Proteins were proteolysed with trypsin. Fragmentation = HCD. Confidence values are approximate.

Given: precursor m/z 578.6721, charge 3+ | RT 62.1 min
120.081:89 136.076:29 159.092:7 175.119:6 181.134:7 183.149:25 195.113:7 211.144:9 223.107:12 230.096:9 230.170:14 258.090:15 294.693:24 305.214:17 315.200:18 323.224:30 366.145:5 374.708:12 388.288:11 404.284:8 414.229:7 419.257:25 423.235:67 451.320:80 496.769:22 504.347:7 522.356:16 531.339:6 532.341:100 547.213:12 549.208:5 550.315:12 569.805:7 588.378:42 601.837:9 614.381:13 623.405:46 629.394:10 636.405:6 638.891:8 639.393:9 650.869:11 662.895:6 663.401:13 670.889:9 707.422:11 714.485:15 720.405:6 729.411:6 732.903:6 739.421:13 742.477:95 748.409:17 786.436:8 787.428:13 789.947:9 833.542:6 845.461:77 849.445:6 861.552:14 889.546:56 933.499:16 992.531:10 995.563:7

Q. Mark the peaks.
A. 451.320 is y1+ +K(+304.21), 588.378 is y2+ +H, 294.693 is y2++, 748.409 is y3+ +C(+57.02), 374.708 is y3++, 845.461 is y4+ +P, 423.235 is y4++, 992.531 is y5+ +F, 496.769 is y5++, 601.837 is y7++ +PI, 419.257 is b1+ +(+304.21)-N, 532.341 is b2+ +L, 629.394 is b3+ +P, 742.477 is b4+ +I, 889.546 is b5+ +F, 504.347 is a2+, 714.485 is a4+, 861.552 is a5+, 183.149 is int(LP-CO), 211.144 is int(LP), 230.096 is int(PC(+57.02)-CO), 258.090 is int(PC(+57.02)), 120.081 is immonium F, 305.214 is cleaved tag

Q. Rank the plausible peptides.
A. (+304.21)-NLPIFPC(+57.02)HK(+304.21) - high

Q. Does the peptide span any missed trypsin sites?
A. Zero.